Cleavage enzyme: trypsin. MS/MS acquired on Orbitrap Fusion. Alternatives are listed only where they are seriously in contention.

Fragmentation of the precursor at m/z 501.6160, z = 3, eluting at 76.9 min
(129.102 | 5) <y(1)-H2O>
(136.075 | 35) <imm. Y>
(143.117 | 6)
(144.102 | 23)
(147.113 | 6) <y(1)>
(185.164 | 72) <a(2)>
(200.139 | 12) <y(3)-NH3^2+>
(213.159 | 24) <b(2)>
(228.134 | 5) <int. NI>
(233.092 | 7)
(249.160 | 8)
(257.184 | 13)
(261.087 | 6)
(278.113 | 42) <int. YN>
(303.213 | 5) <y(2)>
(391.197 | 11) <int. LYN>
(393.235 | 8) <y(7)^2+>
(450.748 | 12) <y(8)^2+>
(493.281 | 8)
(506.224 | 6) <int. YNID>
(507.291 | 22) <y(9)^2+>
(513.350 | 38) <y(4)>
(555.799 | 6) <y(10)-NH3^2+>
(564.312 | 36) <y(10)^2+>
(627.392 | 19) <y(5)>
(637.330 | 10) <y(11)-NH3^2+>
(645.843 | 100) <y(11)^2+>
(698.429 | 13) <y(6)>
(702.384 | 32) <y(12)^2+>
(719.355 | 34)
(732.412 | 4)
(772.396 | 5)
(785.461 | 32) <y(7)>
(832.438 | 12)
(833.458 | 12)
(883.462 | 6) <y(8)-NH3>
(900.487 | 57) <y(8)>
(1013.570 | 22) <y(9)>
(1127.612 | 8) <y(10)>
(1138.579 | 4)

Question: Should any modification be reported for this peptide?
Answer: No, none.

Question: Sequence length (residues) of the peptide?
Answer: The peptide has 13 residues.

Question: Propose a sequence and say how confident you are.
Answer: VLYNIDSANPIRK
Confidence in the match: confident, 99%